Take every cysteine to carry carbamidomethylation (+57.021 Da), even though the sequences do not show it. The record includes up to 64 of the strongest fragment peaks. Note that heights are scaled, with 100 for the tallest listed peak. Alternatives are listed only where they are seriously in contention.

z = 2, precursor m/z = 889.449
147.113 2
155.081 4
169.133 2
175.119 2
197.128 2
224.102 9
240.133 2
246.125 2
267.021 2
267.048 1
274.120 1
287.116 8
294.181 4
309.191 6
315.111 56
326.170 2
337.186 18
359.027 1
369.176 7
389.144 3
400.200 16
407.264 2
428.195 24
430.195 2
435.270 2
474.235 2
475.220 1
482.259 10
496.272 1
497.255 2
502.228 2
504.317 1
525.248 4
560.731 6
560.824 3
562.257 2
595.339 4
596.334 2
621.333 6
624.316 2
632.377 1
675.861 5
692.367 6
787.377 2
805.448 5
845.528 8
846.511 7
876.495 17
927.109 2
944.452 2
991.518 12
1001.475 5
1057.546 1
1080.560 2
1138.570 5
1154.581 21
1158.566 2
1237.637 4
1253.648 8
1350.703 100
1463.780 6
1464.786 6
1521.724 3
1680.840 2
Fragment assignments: 175.119 [y1] | 435.270 [y3] | 621.333 [y5] | 692.367 [y6] | 805.448 [y7] | 876.495 [y8] | 991.518 [y9] | 1154.581 [y10] | 1253.648 [y11] | 1350.703 [y12] | 675.861 [y12(2+)] | 1463.780 [y13] | 1680.840 [y15] | 155.081 [b2] | 315.111 [b3] | 428.195 [b4] | 525.248 [b5] | 624.316 [b6] | 787.377 [b7] | 287.116 [a3] | 400.200 [a4] | 497.255 [a5] | 169.133 [internal PV-28] | 197.128 [internal PV] | 246.125 [internal CL-28] | 274.120 [internal CL] | 475.220 [internal PVYD] | 1464.786 [y13 isotope]
Proposed peptide: PGCLPVYDALAGEFIR
ID confidence: 99%
Alternative assignments: none
Modified residues: only the fixed ones | Bonds covered: 13 of 15 | Organism: Homo sapiens | Measured neutral mass: 1776.883 Da | Residues the ladder does not order: G12-E13, F14-I15

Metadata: Sample from Homo sapiens. Conditions of this sample: strain: NB4; material: cells; medium: RPMI-1640; method: label-free nanoLC-MS/MS, Q Exactive, Top10 HCD. The experiment used HCD for fragmentation.